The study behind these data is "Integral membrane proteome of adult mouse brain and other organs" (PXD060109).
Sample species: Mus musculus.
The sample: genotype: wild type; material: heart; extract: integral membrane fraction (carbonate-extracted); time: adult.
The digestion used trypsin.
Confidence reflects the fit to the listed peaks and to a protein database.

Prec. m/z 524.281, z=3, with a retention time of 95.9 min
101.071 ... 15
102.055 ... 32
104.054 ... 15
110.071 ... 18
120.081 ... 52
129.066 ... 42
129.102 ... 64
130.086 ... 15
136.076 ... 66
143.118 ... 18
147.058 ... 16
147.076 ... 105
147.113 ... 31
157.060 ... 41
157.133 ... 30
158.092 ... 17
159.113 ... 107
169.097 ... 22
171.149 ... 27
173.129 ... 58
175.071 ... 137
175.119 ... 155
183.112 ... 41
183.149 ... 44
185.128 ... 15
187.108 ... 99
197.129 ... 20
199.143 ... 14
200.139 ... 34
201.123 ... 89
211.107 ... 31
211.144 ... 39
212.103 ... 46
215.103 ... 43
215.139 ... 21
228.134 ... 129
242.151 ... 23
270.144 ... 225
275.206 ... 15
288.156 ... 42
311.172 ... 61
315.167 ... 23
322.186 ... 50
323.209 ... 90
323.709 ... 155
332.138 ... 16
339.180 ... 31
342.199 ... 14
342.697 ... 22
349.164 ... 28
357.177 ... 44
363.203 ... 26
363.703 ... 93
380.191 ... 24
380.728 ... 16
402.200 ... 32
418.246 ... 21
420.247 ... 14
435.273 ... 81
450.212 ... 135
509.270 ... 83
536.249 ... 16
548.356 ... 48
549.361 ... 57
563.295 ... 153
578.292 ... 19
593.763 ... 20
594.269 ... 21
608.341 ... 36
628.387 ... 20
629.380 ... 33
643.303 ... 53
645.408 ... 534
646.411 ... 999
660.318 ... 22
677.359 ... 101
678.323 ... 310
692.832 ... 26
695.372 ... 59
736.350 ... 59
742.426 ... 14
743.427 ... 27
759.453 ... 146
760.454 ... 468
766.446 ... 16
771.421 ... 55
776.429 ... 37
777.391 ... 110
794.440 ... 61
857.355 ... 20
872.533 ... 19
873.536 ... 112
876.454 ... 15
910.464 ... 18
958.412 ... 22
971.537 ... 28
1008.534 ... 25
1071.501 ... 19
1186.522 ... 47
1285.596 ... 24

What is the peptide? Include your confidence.
VPTPNVSVVDLTC[Propionamide]R (prob. 90%)

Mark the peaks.
y1 = 175.119, y2 = 349.164, y3 = 450.212, y4 = 563.295, y5 = 678.323, y6 = 777.391, y7 = 876.454, b2 = 197.129, b5 = 509.270, b6 = 608.341, b7 = 695.372, b8 = 794.440, b10 = 1008.534, y1-17 = 158.092, y2-17 = 332.138, y5-18 = 660.318, y6-18^2 = 380.191, b7-18 = 677.359, b8-18 = 776.429, a8 = 766.446, internal PNV = 311.172

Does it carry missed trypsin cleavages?
Missed cleavages: none.

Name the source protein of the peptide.
Glyceraldehyde-3-phosphate dehydrogenase, testis-specific (Gapdhs, Q64467), residues 339 to 352; the same sequence is also encoded elsewhere (other genes: 3).

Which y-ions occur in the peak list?
y1, y2, y3, y4, y5, y6 and y7.